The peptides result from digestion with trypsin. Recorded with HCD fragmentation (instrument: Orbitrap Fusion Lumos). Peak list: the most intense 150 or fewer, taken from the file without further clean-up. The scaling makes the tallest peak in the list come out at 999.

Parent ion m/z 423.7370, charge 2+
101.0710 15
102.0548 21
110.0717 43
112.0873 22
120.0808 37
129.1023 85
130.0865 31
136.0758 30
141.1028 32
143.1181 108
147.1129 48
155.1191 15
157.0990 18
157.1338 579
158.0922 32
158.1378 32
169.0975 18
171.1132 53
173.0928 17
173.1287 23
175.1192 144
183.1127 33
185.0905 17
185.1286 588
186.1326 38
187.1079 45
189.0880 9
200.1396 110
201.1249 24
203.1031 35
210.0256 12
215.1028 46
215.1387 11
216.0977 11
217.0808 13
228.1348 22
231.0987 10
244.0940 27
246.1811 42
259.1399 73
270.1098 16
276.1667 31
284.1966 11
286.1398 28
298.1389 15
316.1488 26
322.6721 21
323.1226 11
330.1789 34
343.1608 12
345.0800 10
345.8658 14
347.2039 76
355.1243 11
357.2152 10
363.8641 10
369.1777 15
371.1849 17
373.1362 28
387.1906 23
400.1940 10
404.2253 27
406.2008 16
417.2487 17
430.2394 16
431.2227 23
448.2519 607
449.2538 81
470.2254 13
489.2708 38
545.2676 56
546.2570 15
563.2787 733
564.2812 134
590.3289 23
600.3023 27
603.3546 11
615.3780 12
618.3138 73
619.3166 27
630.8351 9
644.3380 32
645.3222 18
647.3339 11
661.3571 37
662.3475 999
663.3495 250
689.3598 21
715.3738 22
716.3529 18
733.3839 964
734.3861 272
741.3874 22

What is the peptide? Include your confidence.
IAVDTATR
Assignment confidence: 99%
Not ruled out: none close

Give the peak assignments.
- 112.0873: Imm-R-NH3
- 143.1181: AV-CO internal
- 157.1338: a2
- 158.0922: y1-NH3
- 158.1378: a2 M+1
- 171.1132: AV internal
- 173.0928: TA internal
- 175.1192: y1
- 185.1286: b2
- 186.1326: b2 M+1
- 187.1079: VD-CO internal
- 189.0880: DT-CO internal
- 215.1028: VD internal
- 217.0808: DT internal
- 259.1399: y2-NH3
- 276.1667: y2
- 284.1966: b3
- 286.1398: AVD internal
- 298.1389: VDT-H2O internal
- 316.1488: VDT internal
- 322.6721: y6-H2O^2
- 330.1789: y3-NH3
- 347.2039: y3
- 387.1906: AVDT internal
- 430.2394: y4-H2O
- 431.2227: y4-NH3
- 448.2519: y4
- 449.2538: y4 M+1
- 545.2676: y5-H2O
- 546.2570: y5-NH3
- 563.2787: y5
- 564.2812: y5 M+1
- 644.3380: y6-H2O
- 645.3222: y6-NH3
- 662.3475: y6
- 663.3495: y6 M+1
- 715.3738: y7-H2O
- 716.3529: y7-NH3
- 733.3839: y7
- 734.3861: y7 M+1

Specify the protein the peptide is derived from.
Rhoptry neck protein 5 (PF3D7_0817700, C0H4V4), residues 769 to 776.

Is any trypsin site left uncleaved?
Count: 0.